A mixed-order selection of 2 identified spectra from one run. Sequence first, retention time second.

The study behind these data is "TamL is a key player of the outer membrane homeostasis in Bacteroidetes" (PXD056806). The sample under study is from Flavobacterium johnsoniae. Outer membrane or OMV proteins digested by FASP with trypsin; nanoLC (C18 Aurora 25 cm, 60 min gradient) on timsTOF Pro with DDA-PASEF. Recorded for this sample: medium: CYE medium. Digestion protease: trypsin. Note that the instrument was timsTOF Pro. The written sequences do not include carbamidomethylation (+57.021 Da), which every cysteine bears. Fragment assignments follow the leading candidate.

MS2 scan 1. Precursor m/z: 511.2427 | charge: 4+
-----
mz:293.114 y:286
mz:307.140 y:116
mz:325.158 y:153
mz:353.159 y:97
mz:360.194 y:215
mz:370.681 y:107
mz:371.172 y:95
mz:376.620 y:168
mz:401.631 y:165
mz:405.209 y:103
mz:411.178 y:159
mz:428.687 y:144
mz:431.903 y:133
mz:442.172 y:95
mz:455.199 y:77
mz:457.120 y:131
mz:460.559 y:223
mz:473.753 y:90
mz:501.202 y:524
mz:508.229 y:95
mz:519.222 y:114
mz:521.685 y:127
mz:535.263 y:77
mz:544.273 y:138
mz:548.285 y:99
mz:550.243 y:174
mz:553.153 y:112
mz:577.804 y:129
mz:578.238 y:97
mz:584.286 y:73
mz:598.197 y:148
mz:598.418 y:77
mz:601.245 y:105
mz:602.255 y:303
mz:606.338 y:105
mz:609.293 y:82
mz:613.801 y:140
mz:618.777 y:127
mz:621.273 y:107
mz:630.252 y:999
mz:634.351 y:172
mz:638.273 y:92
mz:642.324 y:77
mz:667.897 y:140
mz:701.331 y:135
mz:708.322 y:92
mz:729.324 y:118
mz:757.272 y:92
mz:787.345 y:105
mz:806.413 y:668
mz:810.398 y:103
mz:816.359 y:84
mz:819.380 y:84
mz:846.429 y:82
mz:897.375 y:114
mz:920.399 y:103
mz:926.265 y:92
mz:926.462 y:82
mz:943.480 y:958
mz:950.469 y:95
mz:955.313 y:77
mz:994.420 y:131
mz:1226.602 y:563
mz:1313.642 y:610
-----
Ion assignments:
m/z 360.194: y3 +NAR
m/z 606.338: y5 +FV
m/z 806.413: y7 +EA
m/z 943.480: y8 +H
m/z 1226.602: y10 +PW
m/z 613.801: y10 2+
m/z 1313.642: y11 +S
m/z 501.202: b4
m/z 630.252: b5 +E
m/z 729.324: b6 +V
m/z 816.359: b7 +S
m/z 550.243: b9 2+ +PW
m/z 618.777: b10 2+ +H
m/z 926.462: y8-NH3
m/z 602.255: a5
m/z 353.159: int(SPW-H2O)
m/z 371.172: int(SPW)
m/z 508.229: int(SPWH)
What it could be:
  DRNDEVSPWHEAFVNAR | firm, 99%
RT: 53.2 min

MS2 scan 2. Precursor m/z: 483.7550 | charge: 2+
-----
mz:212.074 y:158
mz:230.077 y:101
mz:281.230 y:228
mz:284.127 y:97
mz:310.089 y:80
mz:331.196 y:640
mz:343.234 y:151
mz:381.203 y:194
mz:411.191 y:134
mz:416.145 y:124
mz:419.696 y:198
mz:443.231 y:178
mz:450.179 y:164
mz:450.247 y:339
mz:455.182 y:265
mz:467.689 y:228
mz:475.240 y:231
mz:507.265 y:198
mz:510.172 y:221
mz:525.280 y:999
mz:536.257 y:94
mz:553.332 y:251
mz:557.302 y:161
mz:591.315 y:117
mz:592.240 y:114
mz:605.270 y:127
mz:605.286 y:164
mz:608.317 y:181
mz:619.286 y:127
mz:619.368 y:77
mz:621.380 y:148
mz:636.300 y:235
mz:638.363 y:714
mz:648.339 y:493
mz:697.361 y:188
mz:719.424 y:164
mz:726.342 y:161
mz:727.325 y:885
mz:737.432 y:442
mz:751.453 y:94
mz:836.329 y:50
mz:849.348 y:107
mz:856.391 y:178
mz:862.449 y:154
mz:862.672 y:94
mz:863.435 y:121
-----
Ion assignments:
m/z 331.196: y3 +PSK
m/z 525.280: y5 +GH
m/z 638.363: y6 +I
m/z 737.432: y7 +V
m/z 230.077: b2 +DN
m/z 636.300: b6
m/z 450.247: y4-H2O
m/z 507.265: y5-H2O
m/z 719.424: y7-H2O
m/z 619.286: b6-NH3
m/z 608.317: a6
m/z 475.240: p-NH3 2+
What it could be:
  DNVIGHPSK | firm, 99%
RT: 8.6 min